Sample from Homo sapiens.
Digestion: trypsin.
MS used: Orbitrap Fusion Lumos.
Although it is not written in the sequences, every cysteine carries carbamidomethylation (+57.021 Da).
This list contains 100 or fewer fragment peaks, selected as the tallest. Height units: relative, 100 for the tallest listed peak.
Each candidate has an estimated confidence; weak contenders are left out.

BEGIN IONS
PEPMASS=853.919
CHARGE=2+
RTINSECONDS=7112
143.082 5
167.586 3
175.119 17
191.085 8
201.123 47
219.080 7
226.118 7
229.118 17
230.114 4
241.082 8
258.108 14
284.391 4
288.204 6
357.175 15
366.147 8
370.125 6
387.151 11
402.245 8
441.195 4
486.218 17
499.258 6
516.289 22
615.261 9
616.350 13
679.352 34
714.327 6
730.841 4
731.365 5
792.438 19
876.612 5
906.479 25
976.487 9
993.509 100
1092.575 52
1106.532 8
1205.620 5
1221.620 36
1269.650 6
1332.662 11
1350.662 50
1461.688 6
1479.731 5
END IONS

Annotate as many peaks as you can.
175.119 = y1; 201.123 = a2; 229.118 = b2; 230.114 = int QE-CO; 258.108 = int QE; 288.204 = y2; 357.175 = b3; 387.151 = int QEE; 402.245 = y3; 486.218 = b4; 499.258 = y4-NH3; 516.289 = y4; 615.261 = b5; 679.352 = y5; 714.327 = b6; 792.438 = y6; 906.479 = y7; 976.487 = y8-NH3; 993.509 = y8; 1092.575 = y9; 1221.620 = y10; 1332.662 = y11-H2O; 1350.662 = y11; 1461.688 = y12-NH3

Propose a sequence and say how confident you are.
DLQEEVSNLYNNIR (very high)

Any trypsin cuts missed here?
No missed sites.

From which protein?
E3 UFM1-protein ligase 1 (UFL1, O94874), residues 539 to 552.